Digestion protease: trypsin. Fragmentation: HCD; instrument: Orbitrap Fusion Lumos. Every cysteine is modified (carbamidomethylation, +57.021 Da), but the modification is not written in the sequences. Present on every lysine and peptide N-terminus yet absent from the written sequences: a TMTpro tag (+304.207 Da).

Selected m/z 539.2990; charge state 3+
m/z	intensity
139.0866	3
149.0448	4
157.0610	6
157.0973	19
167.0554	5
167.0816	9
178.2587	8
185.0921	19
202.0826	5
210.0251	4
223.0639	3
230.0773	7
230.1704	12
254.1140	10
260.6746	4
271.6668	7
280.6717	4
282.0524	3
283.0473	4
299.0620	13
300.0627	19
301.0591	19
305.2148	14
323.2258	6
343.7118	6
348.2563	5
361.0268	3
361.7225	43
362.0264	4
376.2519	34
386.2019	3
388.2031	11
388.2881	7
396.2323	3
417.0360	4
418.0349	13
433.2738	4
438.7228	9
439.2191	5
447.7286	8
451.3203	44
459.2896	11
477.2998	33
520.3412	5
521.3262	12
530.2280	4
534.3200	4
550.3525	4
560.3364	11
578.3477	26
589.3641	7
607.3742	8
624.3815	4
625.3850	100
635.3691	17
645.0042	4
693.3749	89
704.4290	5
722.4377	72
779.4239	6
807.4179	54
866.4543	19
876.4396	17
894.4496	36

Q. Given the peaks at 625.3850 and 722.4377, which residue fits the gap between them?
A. That is a gap of 97.0527, so it matches proline (P) (residue mass 97.0528).

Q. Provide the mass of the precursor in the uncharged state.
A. 1614.875 Da, the result of (m/z minus 1.00728) times 3.

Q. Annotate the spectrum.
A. [(451.3203, "y1 +K"), (625.3850, "y3 +SS"), (722.4377, "y4 +P"), (361.7225, "y4 2+"), (376.2519, "b1 +A"), (477.2998, "b2 +T"), (578.3477, "b3 +T"), (693.3749, "b4 +D"), (807.4179, "b5 +N"), (894.4496, "b6 +S"), (520.3412, "y2-H2O"), (521.3262, "y2-NH3"), (260.6746, "y2-H2O 2+"), (607.3742, "y3-H2O"), (704.4290, "y4-H2O"), (396.2323, "y5-H2O 2+"), (459.2896, "b2-H2O"), (560.3364, "b3-H2O"), (876.4396, "b6-H2O"), (348.2563, "a1"), (550.3525, "a3"), (779.4239, "a5"), (866.4543, "a6"), (157.0973, "SP-CO internal"), (167.0816, "SP-H2O internal"), (185.0921, "SP internal"), (202.0826, "NS internal"), (230.0773, "DN internal"), (305.2148, "whole tag")]

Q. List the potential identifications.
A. ATTDNSPSSK, probability 0.99

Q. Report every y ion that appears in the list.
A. y1, y3 and y4.

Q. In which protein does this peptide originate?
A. Neuromodulin (Gap43, P06837), residues 137 to 146.

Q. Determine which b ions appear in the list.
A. b1, b2, b3, b4, b5 and b6.